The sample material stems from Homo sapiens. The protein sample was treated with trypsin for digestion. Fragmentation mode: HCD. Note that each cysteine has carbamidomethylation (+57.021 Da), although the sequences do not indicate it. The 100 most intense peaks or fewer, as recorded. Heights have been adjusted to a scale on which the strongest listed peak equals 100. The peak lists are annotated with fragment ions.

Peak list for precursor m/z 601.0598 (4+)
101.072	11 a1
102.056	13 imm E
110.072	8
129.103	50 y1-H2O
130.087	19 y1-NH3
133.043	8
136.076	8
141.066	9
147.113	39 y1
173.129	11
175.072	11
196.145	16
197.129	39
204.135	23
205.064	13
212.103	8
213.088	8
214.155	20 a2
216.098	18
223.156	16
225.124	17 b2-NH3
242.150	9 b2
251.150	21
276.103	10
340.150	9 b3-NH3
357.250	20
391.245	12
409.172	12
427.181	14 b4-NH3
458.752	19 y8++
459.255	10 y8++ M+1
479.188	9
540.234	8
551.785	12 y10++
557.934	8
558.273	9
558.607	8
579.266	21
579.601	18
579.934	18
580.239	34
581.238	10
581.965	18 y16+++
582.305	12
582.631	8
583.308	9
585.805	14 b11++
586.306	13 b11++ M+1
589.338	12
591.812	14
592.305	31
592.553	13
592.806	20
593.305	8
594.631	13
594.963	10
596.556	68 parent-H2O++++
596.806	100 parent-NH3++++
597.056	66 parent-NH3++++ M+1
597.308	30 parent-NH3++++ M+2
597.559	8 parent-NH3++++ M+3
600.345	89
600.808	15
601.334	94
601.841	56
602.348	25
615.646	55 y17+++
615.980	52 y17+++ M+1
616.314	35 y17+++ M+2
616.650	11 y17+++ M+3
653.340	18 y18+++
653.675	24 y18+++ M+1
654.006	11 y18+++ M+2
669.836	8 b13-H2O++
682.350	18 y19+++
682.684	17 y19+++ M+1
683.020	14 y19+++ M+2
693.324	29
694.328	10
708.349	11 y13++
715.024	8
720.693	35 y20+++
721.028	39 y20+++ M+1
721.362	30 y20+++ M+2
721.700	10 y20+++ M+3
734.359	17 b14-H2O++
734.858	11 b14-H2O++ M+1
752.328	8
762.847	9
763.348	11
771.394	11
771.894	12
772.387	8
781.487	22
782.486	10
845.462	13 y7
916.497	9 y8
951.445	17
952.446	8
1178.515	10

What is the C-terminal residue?
That is lysine (K).

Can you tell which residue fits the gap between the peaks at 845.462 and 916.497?
With a residue mass of 71.037, alanine (A) matches the gap of 71.035.

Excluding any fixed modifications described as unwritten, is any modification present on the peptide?
The answer is no.

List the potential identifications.
- QLDSLTARTPSEGEAGTQRQQK (high, 99%)

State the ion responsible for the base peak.
m/z 596.806 is labelled parent-NH3++++, which refers to the whole peptide after loss of ammonia.

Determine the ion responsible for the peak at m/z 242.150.
The peak at m/z 242.150 is b2: the first 2 residues (QL), charge 1+.